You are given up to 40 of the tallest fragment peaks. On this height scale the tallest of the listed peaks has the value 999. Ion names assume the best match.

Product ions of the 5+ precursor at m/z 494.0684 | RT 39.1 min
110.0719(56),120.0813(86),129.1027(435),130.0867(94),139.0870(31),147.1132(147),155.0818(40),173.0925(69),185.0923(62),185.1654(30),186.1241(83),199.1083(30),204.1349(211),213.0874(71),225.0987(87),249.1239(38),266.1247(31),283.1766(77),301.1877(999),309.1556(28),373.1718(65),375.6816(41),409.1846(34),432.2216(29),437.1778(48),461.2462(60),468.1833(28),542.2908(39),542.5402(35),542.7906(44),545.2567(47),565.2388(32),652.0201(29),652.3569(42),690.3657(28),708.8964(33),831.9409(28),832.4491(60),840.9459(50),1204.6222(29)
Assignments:
- y1, 147.11
- y2, 204.13
- y3, 301.19
- y5, 545.26
- b2, 213.09
- b4, 437.18
- b5, 565.24
- b7^2+, 375.68
- b8^2+, 432.22
- b12^2+, 690.37
- b15^2+, 840.95
- y1-H2O, 129.10
- y1-NH3, 130.09
- y2-H2O, 186.12
- y3-H2O, 283.18
- b15-H2O^2+, 831.94
- a2, 185.09
- a4, 409.18
- int PG, 155.08
- int SH, 225.10
- int HQ, 266.12
- int KED, 373.17
- int DSHQ, 468.18
- imm H, 110.07
- imm F, 120.08
Hits:
- PDSHQGKLVFNRTVTLKEDPGK	near certain, 99%
PTMs: none; From protein: Glutamine--tRNA ligase (QARS1, P47897); Protein positions: 753-774; Precursor neutral mass: 2465.306 Da; Residues whose order the peaks leave open: P1-D2, S3-H4, G6-K7, V9-R12, T13-T15, L16-K17, E18-D19

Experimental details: Source species: Homo sapiens. Fragmentation: HCD.